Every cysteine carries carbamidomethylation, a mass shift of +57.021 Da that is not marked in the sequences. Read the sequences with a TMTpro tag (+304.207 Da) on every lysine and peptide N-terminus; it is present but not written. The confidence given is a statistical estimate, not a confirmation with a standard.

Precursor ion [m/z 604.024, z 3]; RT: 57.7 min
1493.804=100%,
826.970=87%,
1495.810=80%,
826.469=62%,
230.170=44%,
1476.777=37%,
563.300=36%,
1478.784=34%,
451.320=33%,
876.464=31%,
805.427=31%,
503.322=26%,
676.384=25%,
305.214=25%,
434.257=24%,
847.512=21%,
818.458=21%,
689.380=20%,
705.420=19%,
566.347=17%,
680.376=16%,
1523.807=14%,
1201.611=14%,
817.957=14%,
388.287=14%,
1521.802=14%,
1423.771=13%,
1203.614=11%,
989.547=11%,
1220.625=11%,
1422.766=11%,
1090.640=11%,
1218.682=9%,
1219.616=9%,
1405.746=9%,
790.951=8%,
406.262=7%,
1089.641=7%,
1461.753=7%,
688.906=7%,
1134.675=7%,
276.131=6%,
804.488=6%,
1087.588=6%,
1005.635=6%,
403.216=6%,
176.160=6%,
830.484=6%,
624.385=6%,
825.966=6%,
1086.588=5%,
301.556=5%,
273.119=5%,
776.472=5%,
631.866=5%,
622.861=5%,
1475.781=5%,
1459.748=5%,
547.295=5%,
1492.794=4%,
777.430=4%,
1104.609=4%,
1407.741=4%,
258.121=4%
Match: EELEALVRDK - 99%
Calculated monoisotopic mass: 1809.0493 Da; Explained intensity: 31%; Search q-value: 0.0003; Taxon: Rattus norvegicus; Measured neutral mass: 1809.050 Da; Residues whose order the peaks leave open: V7-R8
What each peak is: 563.300 b2; 451.320 y1; 876.464 b5; 805.427 b4; 503.322 y6²⁺; 676.384 b3; 305.214 whole tag; 434.257 b1; 705.420 y3-NH3; 566.347 y2; 680.376 b9²⁺; 989.547 b6; 406.262 a1; 688.906 y9²⁺; 1134.675 y7; 804.488 y4-NH3; 1005.635 y6; 624.385 y8²⁺; 622.861 b8²⁺; 777.430 a4

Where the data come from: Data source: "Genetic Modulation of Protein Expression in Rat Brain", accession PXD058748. The sample comes from Rattus norvegicus. Sample details: material: whole brain. The digestion used trypsin. Mass spectrometer: Orbitrap Fusion. Fragmentation method: HCD.